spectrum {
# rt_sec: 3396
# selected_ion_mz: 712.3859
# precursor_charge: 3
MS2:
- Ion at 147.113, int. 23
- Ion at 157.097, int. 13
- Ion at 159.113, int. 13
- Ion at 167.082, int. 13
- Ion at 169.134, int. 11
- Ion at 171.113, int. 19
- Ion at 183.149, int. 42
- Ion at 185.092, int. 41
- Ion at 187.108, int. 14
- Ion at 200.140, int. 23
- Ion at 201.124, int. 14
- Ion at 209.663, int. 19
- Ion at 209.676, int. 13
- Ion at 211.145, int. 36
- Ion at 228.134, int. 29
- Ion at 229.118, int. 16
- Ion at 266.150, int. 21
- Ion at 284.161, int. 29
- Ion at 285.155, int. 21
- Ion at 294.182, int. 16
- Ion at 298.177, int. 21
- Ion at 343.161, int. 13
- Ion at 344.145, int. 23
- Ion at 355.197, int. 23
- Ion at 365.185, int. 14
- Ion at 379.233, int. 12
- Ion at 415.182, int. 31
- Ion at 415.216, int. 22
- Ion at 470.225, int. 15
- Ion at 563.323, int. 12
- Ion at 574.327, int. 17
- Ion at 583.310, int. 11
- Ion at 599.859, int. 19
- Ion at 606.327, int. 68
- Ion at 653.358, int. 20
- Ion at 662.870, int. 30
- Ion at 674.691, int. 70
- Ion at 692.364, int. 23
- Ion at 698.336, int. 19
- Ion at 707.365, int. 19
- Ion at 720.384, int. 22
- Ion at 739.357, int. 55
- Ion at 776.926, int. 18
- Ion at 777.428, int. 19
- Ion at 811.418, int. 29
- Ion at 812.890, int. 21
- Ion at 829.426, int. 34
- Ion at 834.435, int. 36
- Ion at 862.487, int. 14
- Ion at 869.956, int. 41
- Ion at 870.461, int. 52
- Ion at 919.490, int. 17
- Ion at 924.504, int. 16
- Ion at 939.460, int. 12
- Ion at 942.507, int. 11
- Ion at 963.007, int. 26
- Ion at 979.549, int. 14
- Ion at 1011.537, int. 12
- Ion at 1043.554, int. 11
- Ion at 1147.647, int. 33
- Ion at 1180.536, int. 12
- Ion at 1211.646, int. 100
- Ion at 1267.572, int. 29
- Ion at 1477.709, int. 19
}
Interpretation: IPSVADLDLPATLHEVVM(ox)AK
Confidence: secure, 99%
Chemical formula: C95H159N23O30S | Intensity explained: 76% | Backbone bonds with an ion: 16 of 19 | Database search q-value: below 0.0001
Interpreted peaks:
147.113 → y1+
157.097 → internal-PS-CO
159.113 → internal-SV-CO
167.082 → internal-PS-H2O
171.113 → internal-VA
183.149 → a2+
185.092 → internal-PS
187.108 → internal-SV
200.140 → y2-H2O+
201.124 → y2-NH3+
211.145 → b2+
229.118 → internal-DL
266.150 → internal-PSV-H2O
284.161 → internal-PSV
298.177 → b3+
344.145 → internal-DLD
355.197 → internal-PSVA
365.185 → y3+
379.233 → b4-H2O+
415.182 → internal-ADLD
415.216 → y7++
470.225 → internal-PSVAD
563.323 → y5+
574.327 → y11-CH4SO++
583.310 → b6+
606.327 → y11++
662.870 → y12++
674.691 → y19+++
692.364 → y6+
720.384 → y13++
776.926 → y14++
777.428 → y14++ 13C
811.418 → b8+
829.426 → y7+
834.435 → y15++
869.956 → y16++
870.461 → y16++ 13C
919.490 → y17++
924.504 → b9+
942.507 → y8+
963.007 → y18++
1011.537 → y19++
1043.554 → y9+
1147.647 → y11-CH4SO+
1211.646 → y11+

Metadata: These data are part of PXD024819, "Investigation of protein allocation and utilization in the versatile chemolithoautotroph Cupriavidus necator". Organism(s): Cupriavidus necator H16. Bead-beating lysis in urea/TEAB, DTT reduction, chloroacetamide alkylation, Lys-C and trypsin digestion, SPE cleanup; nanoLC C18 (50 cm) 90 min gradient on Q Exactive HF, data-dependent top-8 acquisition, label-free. Conditions of this sample: strain: H16 (DSM 428); genome: GCA_000009285.2; material: whole cells; setting: chemostat steady state; medium: minimal medium, ammonium limitation (fructose carbon source); dilution rate: 0.25 per hour. Digestion of the proteins employed trypsin. Instrument: Q Exactive HF (fragmentation by HCD).